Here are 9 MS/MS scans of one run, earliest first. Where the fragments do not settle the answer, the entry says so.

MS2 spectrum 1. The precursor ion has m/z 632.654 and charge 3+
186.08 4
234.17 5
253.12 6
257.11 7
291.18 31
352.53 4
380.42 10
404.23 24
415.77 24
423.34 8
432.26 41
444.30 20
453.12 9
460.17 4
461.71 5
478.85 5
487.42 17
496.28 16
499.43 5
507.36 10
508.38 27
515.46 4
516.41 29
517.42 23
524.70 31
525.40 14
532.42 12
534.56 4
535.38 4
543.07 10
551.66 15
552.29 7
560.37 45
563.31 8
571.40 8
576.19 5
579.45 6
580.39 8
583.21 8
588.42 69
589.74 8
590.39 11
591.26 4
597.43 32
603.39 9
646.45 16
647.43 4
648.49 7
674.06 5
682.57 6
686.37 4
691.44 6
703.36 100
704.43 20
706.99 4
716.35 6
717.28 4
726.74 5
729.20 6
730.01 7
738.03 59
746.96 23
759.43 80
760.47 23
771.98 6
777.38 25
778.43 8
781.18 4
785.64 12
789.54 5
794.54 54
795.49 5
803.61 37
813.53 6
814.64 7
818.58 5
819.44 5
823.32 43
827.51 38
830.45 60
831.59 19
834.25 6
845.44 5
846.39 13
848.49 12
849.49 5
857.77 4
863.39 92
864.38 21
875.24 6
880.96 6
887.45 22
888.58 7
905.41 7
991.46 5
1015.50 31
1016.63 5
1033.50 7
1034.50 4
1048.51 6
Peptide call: EIVH(cam)IQAGQC(cam)GNQIGSK - 0.60
Annotated peaks:
- 703.36: y7
- 863.39: y8
- 759.43: b6-H2O
- 588.42: b10-H2O^2+
- 830.45: b7-H2O
- 738.03: b13-H2O^2+
- 794.54: b14-H2O^2+
- 560.37: y11^2+
- 432.26: y8^2+
- 827.51: y15^2+
- 803.61: b14^2+
- 597.43: b10^2+
- 524.70: y10^2+
- 1015.50: b9-H2O
- 291.18: y3
- 508.38: b9-H2O^2+
- 777.38: b6
- 404.23: y4
- 760.47: b6-H2O iso1
- 746.96: b13^2+
- 887.45: b8-H2O
- 864.38: y8 iso1
- 704.43: y7 iso1
- 444.30: b8-H2O^2+
- 831.59: b7-H2O iso1
- 487.42: y9-H2O^2+
- 496.28: y9^2+
- 646.45: y6
- 846.39: y8-NH3
- 532.42: y5
- 848.49: b7
- 453.12: b8^2+
- 423.34: y8-H2O^2+
- 589.74: y16^3+
- 778.43: b6 iso1
- 1033.50: b9
- 905.41: b8
- 888.58: b8-H2O iso1
- 1048.51: y10
- 849.49: b7 iso1
- 1016.63: b9-H2O iso1
- 234.17: y2
- 991.46: y9
- 686.37: y7-NH3
- 1034.50: b9 iso1
- 647.43: y6 iso1

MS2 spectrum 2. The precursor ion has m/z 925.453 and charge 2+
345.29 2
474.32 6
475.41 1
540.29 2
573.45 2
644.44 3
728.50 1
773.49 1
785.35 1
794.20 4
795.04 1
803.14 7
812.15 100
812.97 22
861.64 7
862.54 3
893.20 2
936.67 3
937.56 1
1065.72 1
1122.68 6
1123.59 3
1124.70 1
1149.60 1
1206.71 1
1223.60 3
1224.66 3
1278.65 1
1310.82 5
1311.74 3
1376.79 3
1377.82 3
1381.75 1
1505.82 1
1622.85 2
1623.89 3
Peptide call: unassigned

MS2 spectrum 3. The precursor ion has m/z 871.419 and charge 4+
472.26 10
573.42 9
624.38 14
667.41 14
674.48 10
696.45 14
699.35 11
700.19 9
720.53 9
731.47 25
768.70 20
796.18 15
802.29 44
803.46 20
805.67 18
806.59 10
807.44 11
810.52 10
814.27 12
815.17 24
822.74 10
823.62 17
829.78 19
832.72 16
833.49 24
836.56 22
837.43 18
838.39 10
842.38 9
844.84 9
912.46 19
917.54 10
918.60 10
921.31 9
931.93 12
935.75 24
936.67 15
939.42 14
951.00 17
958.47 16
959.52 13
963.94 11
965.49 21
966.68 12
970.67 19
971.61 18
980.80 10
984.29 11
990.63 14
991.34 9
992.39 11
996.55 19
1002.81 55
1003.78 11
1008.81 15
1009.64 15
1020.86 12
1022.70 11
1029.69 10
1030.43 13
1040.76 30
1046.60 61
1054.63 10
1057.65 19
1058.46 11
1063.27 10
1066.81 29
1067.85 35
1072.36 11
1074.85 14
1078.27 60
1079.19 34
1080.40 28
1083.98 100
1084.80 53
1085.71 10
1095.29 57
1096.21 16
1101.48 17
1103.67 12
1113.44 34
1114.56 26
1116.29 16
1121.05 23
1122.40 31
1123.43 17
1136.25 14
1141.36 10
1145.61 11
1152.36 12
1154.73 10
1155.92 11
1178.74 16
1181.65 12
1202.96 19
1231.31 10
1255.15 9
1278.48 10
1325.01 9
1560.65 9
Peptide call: unknown

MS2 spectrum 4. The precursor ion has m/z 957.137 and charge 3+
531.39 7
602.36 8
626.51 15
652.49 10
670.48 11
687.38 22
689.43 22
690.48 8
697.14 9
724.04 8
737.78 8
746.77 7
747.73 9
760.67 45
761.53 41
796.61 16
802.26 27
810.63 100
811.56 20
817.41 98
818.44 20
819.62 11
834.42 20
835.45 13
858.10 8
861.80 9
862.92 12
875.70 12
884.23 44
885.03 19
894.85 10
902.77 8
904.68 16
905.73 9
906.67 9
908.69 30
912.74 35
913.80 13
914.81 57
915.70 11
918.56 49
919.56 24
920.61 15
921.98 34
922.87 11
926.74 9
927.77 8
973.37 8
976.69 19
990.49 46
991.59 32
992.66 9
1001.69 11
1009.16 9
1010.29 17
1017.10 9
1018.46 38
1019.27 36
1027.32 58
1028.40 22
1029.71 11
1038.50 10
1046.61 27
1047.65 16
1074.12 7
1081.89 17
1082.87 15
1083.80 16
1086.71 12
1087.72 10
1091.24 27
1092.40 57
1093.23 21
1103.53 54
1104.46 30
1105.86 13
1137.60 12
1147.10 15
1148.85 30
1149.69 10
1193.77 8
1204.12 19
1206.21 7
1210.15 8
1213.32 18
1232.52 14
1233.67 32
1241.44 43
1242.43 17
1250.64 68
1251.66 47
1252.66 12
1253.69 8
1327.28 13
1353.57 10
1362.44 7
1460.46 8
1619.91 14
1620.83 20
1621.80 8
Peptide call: AGPYGQIFRPD(cam)NFVFGQTGAGNNWAK - 0.70
Annotated peaks:
- 810.63: b14^2+
- 817.41: y8
- 1250.64: y12
- 1027.32: b18^2+
- 1092.40: y19^2+
- 914.81: y24^3+
- 1103.53: y11
- 918.56: y9
- 1251.66: y12 iso1
- 990.49: b9
- 760.67: y7 or b13^2+
- 884.23: b15^2+
- 1241.44: y22^2+
- 1018.46: y18^2+
- 912.74: b16^2+
- 1233.67: b23^2+
- 991.59: b9 iso1
- 1104.46: y11 iso1
- 1148.85: y20^2+
- 1091.24: b20^2+
- 1046.61: y10
- 919.56: y9 iso1
- 689.43: y6
- 687.38: b7 or b12^2+
- 834.42: b8
- 818.44: y8 iso1
- 976.69: b17^2+
- 1047.65: y10 iso1
- 1619.91: b14
- 835.45: b8 iso1
- 973.37: b9-NH3
- 690.48: y6 iso1

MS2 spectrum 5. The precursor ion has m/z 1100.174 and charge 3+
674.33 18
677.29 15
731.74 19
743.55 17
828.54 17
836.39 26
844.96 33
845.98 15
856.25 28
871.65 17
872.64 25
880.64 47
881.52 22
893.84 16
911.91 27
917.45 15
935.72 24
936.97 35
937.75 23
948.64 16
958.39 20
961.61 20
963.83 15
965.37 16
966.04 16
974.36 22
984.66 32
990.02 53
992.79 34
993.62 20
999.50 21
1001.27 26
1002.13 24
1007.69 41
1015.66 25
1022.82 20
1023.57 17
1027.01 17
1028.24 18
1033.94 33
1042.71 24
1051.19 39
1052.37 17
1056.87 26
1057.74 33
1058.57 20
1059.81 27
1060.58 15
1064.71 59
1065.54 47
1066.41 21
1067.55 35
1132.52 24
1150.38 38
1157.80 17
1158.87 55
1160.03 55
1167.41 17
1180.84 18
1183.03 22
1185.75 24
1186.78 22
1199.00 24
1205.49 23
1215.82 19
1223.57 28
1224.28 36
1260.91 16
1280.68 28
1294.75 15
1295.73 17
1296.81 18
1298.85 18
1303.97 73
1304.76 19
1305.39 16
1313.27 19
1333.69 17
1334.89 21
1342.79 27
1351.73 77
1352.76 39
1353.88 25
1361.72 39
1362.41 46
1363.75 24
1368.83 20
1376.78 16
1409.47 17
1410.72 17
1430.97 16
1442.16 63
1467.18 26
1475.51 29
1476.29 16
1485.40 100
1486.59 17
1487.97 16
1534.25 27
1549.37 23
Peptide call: EAESC(cam)DC(cam)LQGFQ(deam)IAHSLGGGTGSGM(ox)GTLLISK - 0.75 or EAESC(cam)DC(cam)LQ(deam)GFQIAHSLGGGTGSGM(ox)GTLLISK - 0.20
The peaks do not settle the modification site.
Annotated peaks under the best match:
- 1485.40: y29^2+
- 1351.73: y15
- 1303.97: y26^2+ or b26-H2O^2+
- 1442.16: y28^2+
- 880.64: y19^2+
- 1352.76: y15 iso1
- 1361.72: y27^2+
- 1150.38: b10
- 1224.28: y25^2+
- 936.97: y20^2+
- 844.96: y18^2+
- 1363.75: b27^2+
- 935.72: y9
- 974.36: b17^2+
- 1313.27: b26^2+
- 1333.69: y15-H2O
- 965.37: b8
- 1294.75: y14

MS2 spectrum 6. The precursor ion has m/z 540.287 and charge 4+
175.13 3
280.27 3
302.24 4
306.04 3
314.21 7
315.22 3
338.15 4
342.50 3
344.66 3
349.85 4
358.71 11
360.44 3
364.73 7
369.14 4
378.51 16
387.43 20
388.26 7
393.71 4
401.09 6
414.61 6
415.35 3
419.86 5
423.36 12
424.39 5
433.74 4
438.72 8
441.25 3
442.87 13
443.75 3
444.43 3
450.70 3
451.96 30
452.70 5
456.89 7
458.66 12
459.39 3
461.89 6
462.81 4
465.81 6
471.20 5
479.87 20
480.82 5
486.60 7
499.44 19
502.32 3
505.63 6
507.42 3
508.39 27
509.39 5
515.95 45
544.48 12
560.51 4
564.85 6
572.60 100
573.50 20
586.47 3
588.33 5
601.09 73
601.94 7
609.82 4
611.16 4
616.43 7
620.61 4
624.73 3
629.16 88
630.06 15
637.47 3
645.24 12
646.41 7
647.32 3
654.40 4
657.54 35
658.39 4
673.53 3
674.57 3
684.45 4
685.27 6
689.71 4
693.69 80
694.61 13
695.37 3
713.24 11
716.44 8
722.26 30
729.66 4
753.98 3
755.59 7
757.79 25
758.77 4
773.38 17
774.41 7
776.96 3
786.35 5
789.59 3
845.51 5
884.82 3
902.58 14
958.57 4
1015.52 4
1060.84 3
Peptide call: GHYTEGAELIDSVLD(cam)VVRK - 0.25 or GHYTEGAE(cam)LIDSVLDVVRK - 0.20 or GHYTE(cam)GAELIDSVLDVVRK - 0.15 or GHYTEGAELID(cam)SVLDVVRK - 0.05
The peaks do not settle the modification site.
Annotated peaks under the best match:
- 601.09: y10^2+
- 657.54: y11^2+
- 722.26: y12^2+
- 757.79: y13^2+
- 479.87: b9^2+
- 544.48: y9^2+
- 423.36: b8^2+
- 645.24: b6
- 358.71: b7^2+
- 716.44: b7
- 588.33: b5
- 958.57: b9
- 673.53: y5

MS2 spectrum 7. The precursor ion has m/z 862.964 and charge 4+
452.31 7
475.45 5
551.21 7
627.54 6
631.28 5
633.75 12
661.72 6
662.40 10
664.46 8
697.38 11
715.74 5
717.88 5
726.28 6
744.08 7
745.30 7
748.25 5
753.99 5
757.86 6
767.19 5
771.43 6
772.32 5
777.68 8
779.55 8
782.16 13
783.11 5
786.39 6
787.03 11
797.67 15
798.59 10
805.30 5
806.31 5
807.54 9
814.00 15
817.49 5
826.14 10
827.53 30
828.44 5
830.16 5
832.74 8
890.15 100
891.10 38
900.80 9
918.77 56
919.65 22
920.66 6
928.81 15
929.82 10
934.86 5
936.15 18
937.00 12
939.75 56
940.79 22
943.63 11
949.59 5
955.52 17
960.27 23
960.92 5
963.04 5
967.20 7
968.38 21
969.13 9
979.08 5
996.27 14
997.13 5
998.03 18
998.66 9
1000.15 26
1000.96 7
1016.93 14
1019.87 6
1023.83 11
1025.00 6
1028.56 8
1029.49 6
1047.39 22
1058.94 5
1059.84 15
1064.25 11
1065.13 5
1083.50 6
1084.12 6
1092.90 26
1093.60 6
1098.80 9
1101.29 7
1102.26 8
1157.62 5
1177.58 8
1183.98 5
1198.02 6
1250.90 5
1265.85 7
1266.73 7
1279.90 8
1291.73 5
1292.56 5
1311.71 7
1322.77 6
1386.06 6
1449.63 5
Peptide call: NSAELAGKPDVD(cam)GFLVGGASLKPEFLDIVAAYK - 0.30 or NSAELAGKPD(cam)VDGFLVGGASLKPEFLDIVAAYK - 0.15 or NSAE(cam)LAGKPDVDGFLVGGASLKPEFLDIVAAYK - 0.10 or NSAELAGKPDVDGFLVGGASLKPEFLD(cam)IVAAYK - 0.10
The peaks do not settle the modification site.
Annotated peaks under the best match:
- 890.15: y17^2+
- 939.75: y18^2+
- 1000.15: b29^3+
- 1092.90: b22^2+
- 1047.39: b31^3+
- 955.52: y27^3+ or a10
- 1059.84: y30^3+
- 928.81: b19^2+
- 797.67: y14^2+
- 996.27: y19^2+
- 1016.93: y29^3+
- 1023.83: b30^3+
- 697.38: y12^2+
- 779.55: y7
- 1028.56: b21^2+
- 664.46: y6
- 1311.71: b13
- 452.31: y4
- 551.21: y5
- 771.43: b8

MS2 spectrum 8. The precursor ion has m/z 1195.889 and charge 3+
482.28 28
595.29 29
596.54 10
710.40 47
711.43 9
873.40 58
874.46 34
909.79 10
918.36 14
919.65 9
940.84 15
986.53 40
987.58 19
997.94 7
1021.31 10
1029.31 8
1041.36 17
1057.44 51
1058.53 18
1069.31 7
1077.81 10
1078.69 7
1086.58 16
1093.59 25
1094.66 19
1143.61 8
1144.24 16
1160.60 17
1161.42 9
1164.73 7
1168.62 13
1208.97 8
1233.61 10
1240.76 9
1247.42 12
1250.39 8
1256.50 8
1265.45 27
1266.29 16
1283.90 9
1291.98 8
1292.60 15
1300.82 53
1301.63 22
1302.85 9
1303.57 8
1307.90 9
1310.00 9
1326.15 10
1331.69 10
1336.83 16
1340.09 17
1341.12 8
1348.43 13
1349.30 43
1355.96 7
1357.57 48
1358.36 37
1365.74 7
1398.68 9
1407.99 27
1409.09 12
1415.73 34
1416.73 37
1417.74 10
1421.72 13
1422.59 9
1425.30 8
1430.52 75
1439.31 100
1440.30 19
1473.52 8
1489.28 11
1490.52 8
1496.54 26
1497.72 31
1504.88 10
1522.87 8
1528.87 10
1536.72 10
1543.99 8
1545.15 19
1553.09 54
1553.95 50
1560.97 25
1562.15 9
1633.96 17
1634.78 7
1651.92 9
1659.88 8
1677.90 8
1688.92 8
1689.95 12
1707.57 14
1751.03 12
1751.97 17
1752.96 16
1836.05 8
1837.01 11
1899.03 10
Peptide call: NTTLSVHQLVENADEVM(ox)C(cam)IDNEALYDIC(cam)FR - 0.99
Monoisotopic mass: 3584.6222 Da
Annotated peaks:
- 873.40: y6
- 1553.09: b27^2+
- 1300.82: b23^2+ or y10
- 1057.44: y8
- 1357.57: b24^2+
- 710.40: y5
- 986.53: y7
- 874.46: y6 iso1
- 1415.73: y11
- 595.29: y4
- 482.28: y3
- 1265.45: b22^2+
- 1496.54: b26^2+
- 1093.59: b10
- 987.58: y7 iso1
- 1094.66: b10 iso1
- 1058.53: y8 iso1
- 1336.83: b12
- 1168.62: y9-H2O
- 1247.42: y20^2+
- 1751.03: b16
- 1504.88: b14-H2O
- 1528.87: y12
- 1398.68: y11-NH3
- 711.43: y5 iso1
- 1651.92: b15
- 1543.99: b27-H2O^2+
- 1522.87: b14
- 1836.05: y14
- 1143.61: b20^2+
- 1688.92: y13

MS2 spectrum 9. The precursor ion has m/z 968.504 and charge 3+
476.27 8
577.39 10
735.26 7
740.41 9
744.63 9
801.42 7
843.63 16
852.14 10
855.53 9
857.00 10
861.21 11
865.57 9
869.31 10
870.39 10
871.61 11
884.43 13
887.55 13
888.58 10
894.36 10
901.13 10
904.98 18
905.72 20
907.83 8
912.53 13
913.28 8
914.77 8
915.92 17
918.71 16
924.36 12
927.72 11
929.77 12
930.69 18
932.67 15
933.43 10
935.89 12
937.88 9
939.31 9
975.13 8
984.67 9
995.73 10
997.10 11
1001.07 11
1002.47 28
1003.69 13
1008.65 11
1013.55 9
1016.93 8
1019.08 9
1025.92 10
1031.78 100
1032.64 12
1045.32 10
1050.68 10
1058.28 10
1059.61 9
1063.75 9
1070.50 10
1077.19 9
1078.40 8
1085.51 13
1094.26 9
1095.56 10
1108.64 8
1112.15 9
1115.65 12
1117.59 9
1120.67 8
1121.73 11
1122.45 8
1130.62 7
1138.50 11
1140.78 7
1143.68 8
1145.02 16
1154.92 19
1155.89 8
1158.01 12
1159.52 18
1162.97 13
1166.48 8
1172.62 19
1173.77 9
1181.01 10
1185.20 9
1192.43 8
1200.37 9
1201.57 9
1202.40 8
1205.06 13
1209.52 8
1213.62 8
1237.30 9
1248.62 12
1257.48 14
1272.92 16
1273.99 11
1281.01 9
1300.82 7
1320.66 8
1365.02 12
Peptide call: ALSSAAQTTVEIDSLIEGIDFYTSITR at M+2 - 0.90
Monoisotopic mass: 2900.4655 Da; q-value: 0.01
Annotated peaks:
- 1002.47: y8
- 1172.62: y10 or b12
- 912.53: b10-H2O
- 887.55: y7
- 1115.65: y9
- 577.39: y5
- 865.57: y15^2+ or b17^2+
- 740.41: y6
- 1059.61: b11
- 744.63: b15^2+
- 1213.62: b23^2+
- 476.27: y4
- 735.26: b15-H2O^2+
- 801.42: b16^2+

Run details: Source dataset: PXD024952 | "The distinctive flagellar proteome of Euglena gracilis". Taxon: Euglena gracilis. Proteomic study of the flagella and pellicle of the photosynthetic protist Euglena gracilis. Isolated flagellar and pellicle fractions were each compared with whole cell lysate, three replicates each, to find proteins enriched in each fraction. Recorded for this sample: strain: Z1; medium: Hutner's medium; material: flagellar fraction. Protein cleavage by trypsin. Precursors were fragmented using CID; instrument: LTQ Orbitrap Velos. Fragment masses are of low resolution, good to about 0.5 m/z.